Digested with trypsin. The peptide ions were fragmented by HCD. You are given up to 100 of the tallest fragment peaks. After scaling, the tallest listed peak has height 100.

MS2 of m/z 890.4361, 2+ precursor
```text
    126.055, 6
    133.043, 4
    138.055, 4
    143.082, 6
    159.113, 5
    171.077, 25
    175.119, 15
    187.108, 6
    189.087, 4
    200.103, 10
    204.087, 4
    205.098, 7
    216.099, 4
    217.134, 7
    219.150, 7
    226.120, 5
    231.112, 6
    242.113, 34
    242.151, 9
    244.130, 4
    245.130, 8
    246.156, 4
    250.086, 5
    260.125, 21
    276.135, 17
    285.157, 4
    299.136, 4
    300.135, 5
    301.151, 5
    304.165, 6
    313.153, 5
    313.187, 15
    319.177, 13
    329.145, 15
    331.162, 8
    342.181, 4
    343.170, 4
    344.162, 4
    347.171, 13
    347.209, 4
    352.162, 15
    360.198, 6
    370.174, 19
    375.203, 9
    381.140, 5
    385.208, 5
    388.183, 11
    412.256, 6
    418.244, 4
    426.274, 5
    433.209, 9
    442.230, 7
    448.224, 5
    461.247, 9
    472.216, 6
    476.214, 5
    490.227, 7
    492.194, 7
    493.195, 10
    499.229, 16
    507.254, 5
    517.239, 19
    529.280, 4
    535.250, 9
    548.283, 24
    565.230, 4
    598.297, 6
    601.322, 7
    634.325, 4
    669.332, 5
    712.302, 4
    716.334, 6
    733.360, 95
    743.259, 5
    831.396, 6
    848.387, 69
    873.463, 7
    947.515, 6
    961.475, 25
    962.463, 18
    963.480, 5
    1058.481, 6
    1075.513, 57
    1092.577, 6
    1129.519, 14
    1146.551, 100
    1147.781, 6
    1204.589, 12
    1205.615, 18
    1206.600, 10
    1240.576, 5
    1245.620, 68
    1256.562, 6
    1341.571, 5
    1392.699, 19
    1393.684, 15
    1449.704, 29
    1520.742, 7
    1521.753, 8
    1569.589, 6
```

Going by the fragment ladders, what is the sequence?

The precursor m/z of 890.4361 at charge 2+ translates to a neutral mass of 1778.858 Da.

y series, C-terminal residue first, counted from water plus a proton (19.018):
y1 175.119: +156.101 = R
y2 246.156: +71.037 = A
y3 360.198: +114.042 = N
y4 461.247: +101.049 = T
y5 548.283: +87.036 = S
y7 733.360: +185.077 = a gap that could be A + N, or G + Q
y8 848.387: +115.027 = D
y9 961.475: +113.088 = L/I
y10 1075.513: +114.038 = N
y11 1146.551: +71.038 = A
y12 1245.620: +99.069 = V
y13 1392.699: +147.079 = F
y14 1449.704: +57.005 = G
y15 1520.742: +71.038 = A
From the final y ion to the full peptide (MH+): 259.12 = a gap that could be K + M

b ions in order from the N-terminus, measured from a proton (1.007):
b2 189.087: +188.080 = a gap that could be G + M, or S + T
b3 260.125: +71.038 = A
b4 331.162: +71.037 = A
b5 388.183: +57.021 = G
b6 535.250: +147.067 = F
b7 634.325: +99.075 = V

Sequence with mass gaps: (188.080 Da)AAGFVANLD(185.077 Da)STNAR. Mass does not tell L from I, so L stands for either.

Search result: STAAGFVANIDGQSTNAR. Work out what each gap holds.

188.080: ST, 188.080 by calculation
185.077: GQ, 185.080 by calculation
Whole peptide: calculated 1778.855 Da, measured 1778.858.

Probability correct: 99%
What each peak is:
1146.551  y11+
733.360  y7+
848.387  y8+
1245.620  y12+
1075.513  y10+
242.113  b3-H2O+
1449.704  y14+
171.077  b2-H2O+
961.475  y9+
548.283  y5+
260.125  b3+
1392.699  y13+
370.174  b5-H2O+
517.239  b6-H2O+
276.135  internal AGF
175.119  y1+
1129.519  y11-NH3+
347.171  internal AAGF
388.183  b5+
200.103  internal AAG
375.203  internal AGFV
461.247  y4+
535.250  b6+
331.162  b4+
1521.753  y15+ iso1
1520.742  y15+
205.098  internal GF
1058.481  y10-NH3+
360.198  y3+
304.165  internal GFV
716.334  y7-NH3+
143.082  internal AA
313.153  b4-H2O+
507.254  a6+
226.120  internal TAA-H2O
301.151  internal TAAG
285.157  internal VAN
244.130  internal TAA
246.156  y2+
634.325  b7+
189.087  b2+
343.170  y3-NH3+
216.099  internal QS